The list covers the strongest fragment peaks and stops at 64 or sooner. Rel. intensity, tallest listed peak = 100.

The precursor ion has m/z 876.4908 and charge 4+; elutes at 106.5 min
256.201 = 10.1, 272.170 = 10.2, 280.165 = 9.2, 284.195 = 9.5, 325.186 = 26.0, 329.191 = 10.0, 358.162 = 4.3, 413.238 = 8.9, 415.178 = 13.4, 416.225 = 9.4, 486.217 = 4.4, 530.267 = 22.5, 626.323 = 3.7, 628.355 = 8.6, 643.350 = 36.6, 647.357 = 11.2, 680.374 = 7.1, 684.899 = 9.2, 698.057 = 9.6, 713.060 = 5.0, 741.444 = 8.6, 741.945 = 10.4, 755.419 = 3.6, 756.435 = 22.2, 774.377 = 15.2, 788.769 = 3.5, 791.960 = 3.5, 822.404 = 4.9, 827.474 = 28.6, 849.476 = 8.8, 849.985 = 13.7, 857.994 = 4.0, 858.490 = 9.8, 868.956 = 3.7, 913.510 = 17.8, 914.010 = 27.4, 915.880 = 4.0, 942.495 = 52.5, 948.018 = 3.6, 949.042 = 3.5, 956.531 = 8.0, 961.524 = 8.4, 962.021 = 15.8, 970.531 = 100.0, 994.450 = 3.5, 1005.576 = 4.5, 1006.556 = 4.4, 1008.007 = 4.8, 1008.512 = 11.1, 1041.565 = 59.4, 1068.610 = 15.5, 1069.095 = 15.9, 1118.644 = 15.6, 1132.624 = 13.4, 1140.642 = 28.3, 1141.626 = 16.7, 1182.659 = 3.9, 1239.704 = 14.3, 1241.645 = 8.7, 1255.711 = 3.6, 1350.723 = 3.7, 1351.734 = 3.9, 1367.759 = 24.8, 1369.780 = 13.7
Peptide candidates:
- IIQH[Carbamidomethyl]TLEIIHLLTDQNPVQVVVDAIINSGPR (0.35)
- IIQHTLE[Carbamidomethyl]IIHLLTDQNPVQVVVDAIINSGPR (0.10)
- [Carbamidomethyl]-IIQHTLEIIHLLTDQNPVQVVVDAIINSGPR (0.10)
- other (0.45)
Too few site-determining ions to place the modification firmly.
Neutral mass: 3501.934 Da
Marked peaks (best match): 272.170 [y2], 325.186 [int PVQ], 329.191 [y3], 413.238 [int VVVD], 416.225 [y4], 530.267 [y5], 626.323 [y6-NH3], 628.355 [b10++], 643.350 [y6], 647.357 [b16+++], 684.899 [b11++], 741.444 [b12++], 741.945 [b12++ M+1], 755.419 [b19+++], 756.435 [y7], 791.960 [b13++], 827.474 [y8], 849.476 [b14++], 849.985 [b14++ M+1], 913.510 [b15++], 914.010 [b15++ M+1], 942.495 [y9], 961.524 [b16-H2O++], 962.021 [b16-NH3++], 970.531 [b16++], 1005.576 [b8], 1041.565 [y10], 1068.610 [b18++], 1118.644 [b9], 1132.624 [b19++], 1140.642 [y11], 1239.704 [y12], 1255.711 [b10], 1350.723 [y13-NH3], 1351.734 [y13-NH3 M+1], 1367.759 [y13]

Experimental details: The biological source of the sample is Phaeodactylum tricornutum. The sample: material: cells. Proteins were proteolysed with trypsin. Spectrometer: Q Exactive Plus.